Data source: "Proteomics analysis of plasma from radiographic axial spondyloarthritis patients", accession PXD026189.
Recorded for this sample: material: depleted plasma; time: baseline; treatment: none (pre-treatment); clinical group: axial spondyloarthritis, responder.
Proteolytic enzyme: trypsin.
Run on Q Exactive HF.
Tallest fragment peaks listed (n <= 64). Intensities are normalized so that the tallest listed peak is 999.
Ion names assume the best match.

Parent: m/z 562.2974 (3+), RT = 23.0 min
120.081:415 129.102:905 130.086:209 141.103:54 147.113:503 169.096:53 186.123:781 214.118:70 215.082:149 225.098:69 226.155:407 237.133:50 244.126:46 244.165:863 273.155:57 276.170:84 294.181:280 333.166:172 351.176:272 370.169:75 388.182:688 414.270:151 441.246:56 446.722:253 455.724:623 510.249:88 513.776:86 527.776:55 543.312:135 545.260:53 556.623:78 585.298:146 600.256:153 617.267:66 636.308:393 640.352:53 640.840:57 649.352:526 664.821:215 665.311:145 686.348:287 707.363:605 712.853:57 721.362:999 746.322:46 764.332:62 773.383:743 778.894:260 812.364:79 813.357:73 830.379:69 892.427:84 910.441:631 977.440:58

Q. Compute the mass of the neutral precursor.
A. In daltons, 1683.870, from (m/z − 1.00728) × 3.

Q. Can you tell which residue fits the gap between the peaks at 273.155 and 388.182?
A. The gap amounts to 115.027; the matching residue is aspartate (D) at residue mass 115.027.

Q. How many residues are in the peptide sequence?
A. It has 15 residues.

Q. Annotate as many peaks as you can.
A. 147.113 = y1 +K | 244.165 = y2 +P | 414.270 = y4 +GL | 543.312 = y9++ | 649.352 = y11++ +PD | 273.155 = b3 +SGK | 388.182 = b4 +D | 600.256 = b6 +PD | 636.308 = b11++ | 664.821 = b12++ +G | 721.362 = b13++ +L | 129.102 = y1-H2O | 130.086 = y1-NH3 | 226.155 = y2-H2O | 640.352 = y11-H2O++ | 640.840 = y11-NH3++ | 370.169 = b4-H2O | 712.853 = b13-NH3++ | 556.623 = p-NH3+++ | 186.123 = int. GK | 120.081 = immonium F

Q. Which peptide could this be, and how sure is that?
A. SGKDPDRFRPDGLPK 0.99

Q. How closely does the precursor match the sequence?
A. Expected m/z 562.2970; deviation +0.7 ppm.

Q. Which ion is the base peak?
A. m/z 721.362 represents b13++, namely the first 13 residues (SGKDPDRFRPDGL), charge 2+.

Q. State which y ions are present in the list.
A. y1, y2, y4, y9 and y11.